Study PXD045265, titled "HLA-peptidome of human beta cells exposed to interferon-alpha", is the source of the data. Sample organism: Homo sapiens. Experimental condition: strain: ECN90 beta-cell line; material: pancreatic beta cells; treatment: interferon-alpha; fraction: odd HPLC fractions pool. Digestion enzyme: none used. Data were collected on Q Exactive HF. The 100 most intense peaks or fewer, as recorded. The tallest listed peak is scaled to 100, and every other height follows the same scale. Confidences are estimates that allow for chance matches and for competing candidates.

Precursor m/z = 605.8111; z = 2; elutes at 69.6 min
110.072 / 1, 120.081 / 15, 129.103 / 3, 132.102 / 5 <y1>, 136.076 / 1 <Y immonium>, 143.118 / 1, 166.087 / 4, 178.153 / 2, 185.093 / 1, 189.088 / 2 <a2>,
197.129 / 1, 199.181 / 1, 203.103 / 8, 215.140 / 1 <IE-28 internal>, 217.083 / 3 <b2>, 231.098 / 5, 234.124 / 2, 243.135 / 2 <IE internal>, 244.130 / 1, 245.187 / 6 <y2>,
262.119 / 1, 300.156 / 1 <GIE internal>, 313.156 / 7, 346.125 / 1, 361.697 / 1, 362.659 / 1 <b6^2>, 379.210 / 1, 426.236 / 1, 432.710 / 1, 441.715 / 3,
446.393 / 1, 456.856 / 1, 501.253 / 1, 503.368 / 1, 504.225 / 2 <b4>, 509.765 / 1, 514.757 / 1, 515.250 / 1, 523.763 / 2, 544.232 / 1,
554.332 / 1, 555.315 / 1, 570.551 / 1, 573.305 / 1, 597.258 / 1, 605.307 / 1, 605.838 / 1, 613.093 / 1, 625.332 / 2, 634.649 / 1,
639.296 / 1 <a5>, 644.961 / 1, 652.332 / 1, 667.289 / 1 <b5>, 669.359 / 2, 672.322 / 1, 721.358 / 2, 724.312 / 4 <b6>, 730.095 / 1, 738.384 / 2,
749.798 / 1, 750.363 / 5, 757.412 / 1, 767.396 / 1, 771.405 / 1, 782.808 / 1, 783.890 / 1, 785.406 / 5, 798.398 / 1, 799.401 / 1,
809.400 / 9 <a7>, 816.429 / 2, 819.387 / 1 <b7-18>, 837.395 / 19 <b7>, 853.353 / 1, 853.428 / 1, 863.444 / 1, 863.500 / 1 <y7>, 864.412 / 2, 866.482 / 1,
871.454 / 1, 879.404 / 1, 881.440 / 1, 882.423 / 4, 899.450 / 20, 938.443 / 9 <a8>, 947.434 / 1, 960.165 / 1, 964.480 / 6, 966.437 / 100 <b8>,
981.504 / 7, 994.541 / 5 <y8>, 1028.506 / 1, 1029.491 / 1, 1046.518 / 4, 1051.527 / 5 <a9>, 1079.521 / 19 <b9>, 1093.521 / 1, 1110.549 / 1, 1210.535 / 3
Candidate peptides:
- SEMRYGIEIL (prob. 99%)
Modifications: none
Calculated monoisotopic mass: 1209.6064 Da
Mass error: +1.1 ppm
Explained intensity: 55%
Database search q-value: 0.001
Protein match: Protein OS-9 (OS9, Q13438)
Residues: 37-46
Order taken from the database: S1-E2
Likely also present: TEDKPTLNFF, charge 2, m/z 606.30; its peaks: 166.087 = y1; 231.098 = b2; 313.156 = y2; 346.125 = b3; 672.322 = b6; 738.384 = y6; 785.406 = b7; 866.482 = y7; 899.450 = b8; 981.504 = y8; 1046.518 = b9; 1110.549 = y9